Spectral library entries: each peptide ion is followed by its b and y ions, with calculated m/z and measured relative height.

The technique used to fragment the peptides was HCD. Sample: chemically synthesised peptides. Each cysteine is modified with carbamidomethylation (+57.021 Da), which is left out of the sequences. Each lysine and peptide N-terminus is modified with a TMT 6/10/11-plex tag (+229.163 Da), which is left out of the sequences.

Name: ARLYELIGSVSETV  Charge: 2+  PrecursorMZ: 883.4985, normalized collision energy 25
1418.820 -> I=80 = b11;
1331.788 -> I=140 = b10;
1232.720 -> I=70 = b9;
1145.688 -> I=60 = b8;
1088.667 -> I=260 = b7;
975.582 -> I=70 = b6;
862.498 -> I=170 = b5;
824.959 -> I=920 = b13++;
791.415 -> I=40 = y8;
774.435 -> I=1000 = b12++;
733.456 -> I=70 = b4;
709.914 -> I=380 = b11++;
678.330 -> I=90 = y7;
666.398 -> I=370 = b10++;
616.864 -> I=180 = b9++;
573.348 -> I=60 = b8++;
544.837 -> I=120 = b7++;
435.209 -> I=60 = y4;
348.177 -> I=40 = y3;
301.207 -> I=40 = b1;
219.134 -> I=310 = y2;
118.086 -> I=40 = y1

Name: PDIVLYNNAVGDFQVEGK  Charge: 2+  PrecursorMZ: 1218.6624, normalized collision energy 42
1207.652 -> I=10 = y9;
1158.636 -> I=20 = b8;
1108.584 -> I=30 = y8;
1044.593 -> I=30 = b7;
936.535 -> I=40 = y6;
930.550 -> I=40 = b6;
789.467 -> I=20 = y5;
767.486 -> I=190 = b5;
661.408 -> I=70 = y4;
654.402 -> I=340 = b4;
562.340 -> I=140 = y3;
555.334 -> I=400 = b3;
442.250 -> I=1000 = b2;
433.297 -> I=230 = y2;
376.276 -> I=100 = y1

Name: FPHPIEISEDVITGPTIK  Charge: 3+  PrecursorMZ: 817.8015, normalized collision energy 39
1394.715 -> I=70 = b10;
1063.614 -> I=30 = b7;
958.613 -> I=110 = y7;
950.530 -> I=90 = b6;
845.529 -> I=400 = y6;
821.487 -> I=100 = b5;
747.396 -> I=80 = b11++;
744.482 -> I=480 = y5;
697.861 -> I=1000 = b10++;
687.460 -> I=360 = y4;
640.348 -> I=60 = b9++;
611.350 -> I=830 = b3;
590.407 -> I=140 = y3;
575.827 -> I=80 = b8++;
532.311 -> I=230 = b7++;
489.360 -> I=210 = y2;
475.768 -> I=760 = b6++;
474.291 -> I=60 = b2;
411.247 -> I=230 = b5++;
377.239 -> I=210 = b1;
376.276 -> I=490 = y1;
354.705 -> I=80 = b4++;
344.234 -> I=70 = y4++;
306.179 -> I=220 = b3++

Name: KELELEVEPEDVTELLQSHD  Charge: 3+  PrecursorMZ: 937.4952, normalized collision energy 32
1428.835 -> I=150 = b8;
1382.643 -> I=190 = y12;
1299.792 -> I=80 = b7;
1200.724 -> I=80 = b6;
1106.604 -> I=70 = b15++;
1050.062 -> I=150 = b14++;
985.540 -> I=80 = b13++;
958.597 -> I=80 = b4;
942.453 -> I=150 = y8;
935.016 -> I=140 = b12++;
885.482 -> I=340 = b11++;
827.969 -> I=80 = b10++;
714.921 -> I=1000 = b8++;
712.362 -> I=90 = y6;
691.825 -> I=110 = y12++;
650.400 -> I=420 = b7++;
600.866 -> I=720 = b6++;
599.278 -> I=120 = y5;
536.344 -> I=180 = b5++;
486.194 -> I=120 = y4;
479.802 -> I=220 = b4++;
358.739 -> I=70 = b2++;
358.136 -> I=190 = y3;
271.104 -> I=210 = y2

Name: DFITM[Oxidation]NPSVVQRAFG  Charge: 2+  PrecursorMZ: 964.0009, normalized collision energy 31
1322.652 -> I=143 = y12;
1074.569 -> I=286 = y10;
967.476 -> I=286 = b6;
960.526 -> I=857 = y9;
926.485 -> I=286 = b14++;
853.433 -> I=286 = b5;
852.951 -> I=143 = b13++;
817.432 -> I=143 = b12++;
706.397 -> I=428 = b4;
677.373 -> I=286 = y6;
605.350 -> I=857 = b3;
492.266 -> I=714 = b2;
450.246 -> I=143 = y4;
345.197 -> I=1000 = b1

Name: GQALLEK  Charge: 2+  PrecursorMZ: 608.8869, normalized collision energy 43
930.582 -> I=20 = y6;
841.498 -> I=190 = b6;
802.524 -> I=120 = y5;
731.486 -> I=150 = y4;
712.456 -> I=300 = b5;
618.402 -> I=360 = y3;
599.371 -> I=880 = b4;
505.318 -> I=460 = y2;
486.287 -> I=1000 = b3;
415.250 -> I=770 = b2;
376.276 -> I=780 = y1;
287.192 -> I=470 = b1

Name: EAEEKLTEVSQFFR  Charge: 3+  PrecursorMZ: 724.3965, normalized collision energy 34
1126.589 -> I=78 = y9;
1013.505 -> I=172 = y8;
999.035 -> I=281 = b13++;
925.501 -> I=312 = b12++;
912.457 -> I=125 = y7;
906.988 -> I=312 = y13++;
871.470 -> I=125 = y12++;
851.967 -> I=562 = b11++;
806.948 -> I=250 = y11++;
787.938 -> I=297 = b10++;
783.415 -> I=281 = y6;
744.422 -> I=500 = b9++;
742.427 -> I=359 = y10++;
694.887 -> I=1000 = b8++;
688.335 -> I=281 = b4;
684.346 -> I=219 = y5;
630.366 -> I=328 = b7++;
597.314 -> I=62 = y4;
579.842 -> I=578 = b6++;
559.292 -> I=250 = b3;
523.300 -> I=500 = b5++;
469.256 -> I=78 = y3;
430.250 -> I=109 = b2;
359.213 -> I=406 = b1;
322.187 -> I=94 = y2;
175.119 -> I=750 = y1

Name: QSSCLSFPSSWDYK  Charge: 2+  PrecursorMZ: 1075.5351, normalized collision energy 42
1111.562 -> I=140 = y7;
1039.508 -> I=60 = b7;
1014.509 -> I=30 = y6;
927.477 -> I=40 = y5;
892.440 -> I=370 = b6;
840.445 -> I=60 = y4;
805.408 -> I=320 = b5;
692.323 -> I=630 = b4;
654.366 -> I=190 = y3;
539.339 -> I=1000 = y2;
532.293 -> I=310 = b3;
445.261 -> I=390 = b2;
376.276 -> I=580 = y1;
358.229 -> I=860 = b1

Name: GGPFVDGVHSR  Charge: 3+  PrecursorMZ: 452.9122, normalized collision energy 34
958.520 -> I=10 = b8;
916.464 -> I=20 = y8;
859.451 -> I=80 = b7;
802.430 -> I=70 = b6;
769.395 -> I=100 = y7;
687.403 -> I=60 = b5;
670.327 -> I=590 = y6;
588.334 -> I=1000 = b4;
555.300 -> I=460 = y5;
498.278 -> I=60 = y4;
441.266 -> I=70 = b3;
399.210 -> I=350 = y3;
385.201 -> I=30 = y7++;
344.213 -> I=830 = b2;
335.667 -> I=90 = y6++;
287.192 -> I=20 = b1;
278.154 -> I=170 = y5++;
262.151 -> I=130 = y2;
249.643 -> I=40 = y4++;
200.109 -> I=220 = y3++;
175.119 -> I=90 = y1

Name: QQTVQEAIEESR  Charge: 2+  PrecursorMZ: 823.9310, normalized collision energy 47
1060.527 -> I=40 = y9;
1014.542 -> I=140 = b7;
943.505 -> I=280 = b6;
833.400 -> I=60 = y7;
814.462 -> I=400 = b5;
704.357 -> I=250 = y6;
686.403 -> I=550 = b4;
633.320 -> I=90 = y5;
587.335 -> I=770 = b3;
520.236 -> I=130 = y4;
486.287 -> I=790 = b2;
391.194 -> I=400 = y3;
358.229 -> I=1000 = b1;
262.151 -> I=860 = y2;
175.119 -> I=960 = y1

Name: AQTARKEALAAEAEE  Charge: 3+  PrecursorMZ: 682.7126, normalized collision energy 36
950.039 -> I=214 = b14++;
885.517 -> I=429 = b13++;
873.465 -> I=71 = y14++;
849.999 -> I=1000 = b12++;
785.477 -> I=357 = b11++;
749.959 -> I=357 = b10++;
714.440 -> I=214 = b9++;
657.898 -> I=143 = b8++;
622.380 -> I=214 = b7++;
601.351 -> I=36 = b4;
557.858 -> I=36 = b6++;
530.314 -> I=71 = b3;
429.266 -> I=71 = b2;
379.230 -> I=71 = b5++;
348.140 -> I=143 = y3;
301.207 -> I=143 = b1;
277.103 -> I=250 = y2;
148.060 -> I=964 = y1

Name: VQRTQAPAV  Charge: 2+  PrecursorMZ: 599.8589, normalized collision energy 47
913.542 -> I=110 = b6;
870.479 -> I=290 = y8;
842.505 -> I=350 = b5;
742.421 -> I=100 = y7;
714.446 -> I=450 = b4;
613.398 -> I=100 = b3;
541.319 -> I=100 = b8++;
505.801 -> I=270 = b7++;
457.297 -> I=820 = b2;
421.756 -> I=820 = b5++;
357.727 -> I=230 = b4++;
357.213 -> I=80 = y4;
329.239 -> I=900 = b1;
286.176 -> I=1000 = y3;
189.123 -> I=330 = y2;
118.086 -> I=50 = y1

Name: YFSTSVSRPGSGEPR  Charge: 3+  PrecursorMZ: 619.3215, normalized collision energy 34
1001.514 -> I=10 = b7;
914.482 -> I=20 = b6;
841.423 -> I=30 = b14++;
815.414 -> I=50 = b5;
792.896 -> I=850 = b13++;
732.365 -> I=50 = y14++;
728.382 -> I=60 = b4;
699.342 -> I=170 = y7;
658.831 -> I=20 = y13++;
627.334 -> I=20 = b3;
615.315 -> I=10 = y12++;
602.289 -> I=20 = y6;
579.311 -> I=120 = b8++;
545.268 -> I=10 = y5;
540.302 -> I=30 = b2;
393.234 -> I=60 = b1;
350.175 -> I=40 = y7++;
272.172 -> I=1000 = y2;
175.119 -> I=90 = y1